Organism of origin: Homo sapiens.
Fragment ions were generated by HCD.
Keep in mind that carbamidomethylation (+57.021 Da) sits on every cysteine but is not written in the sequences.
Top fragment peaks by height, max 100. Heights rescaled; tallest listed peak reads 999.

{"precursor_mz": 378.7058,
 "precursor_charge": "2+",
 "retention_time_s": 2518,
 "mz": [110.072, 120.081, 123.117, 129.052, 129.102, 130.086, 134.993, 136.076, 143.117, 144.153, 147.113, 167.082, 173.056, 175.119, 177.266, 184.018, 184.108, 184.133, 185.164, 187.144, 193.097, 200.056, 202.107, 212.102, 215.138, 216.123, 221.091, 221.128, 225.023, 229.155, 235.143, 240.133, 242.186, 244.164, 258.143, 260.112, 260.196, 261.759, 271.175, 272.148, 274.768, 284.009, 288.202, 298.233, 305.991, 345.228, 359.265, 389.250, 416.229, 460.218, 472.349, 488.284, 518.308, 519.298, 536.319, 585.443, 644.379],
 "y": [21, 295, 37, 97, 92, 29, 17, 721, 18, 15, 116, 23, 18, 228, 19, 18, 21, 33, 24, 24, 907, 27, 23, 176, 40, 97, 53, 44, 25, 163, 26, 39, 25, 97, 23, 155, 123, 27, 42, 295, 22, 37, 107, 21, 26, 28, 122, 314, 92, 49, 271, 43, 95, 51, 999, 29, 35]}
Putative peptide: YGFTLR, probability 70% or YGFTIR, probability 10% or something unlisted, probability 20%
Peaks accounted for for the leading candidate: immonium F (120.081); immonium Y (136.076); y1+ (175.119); internal TL-CO (187.144); a2+ (193.097); internal TL (215.138); b2+ (221.091); y2-NH3+ (271.175); y2+ (288.202); y3+ (389.250); y4-H2O+ (518.308); y4-NH3+ (519.298); y4+ (536.319)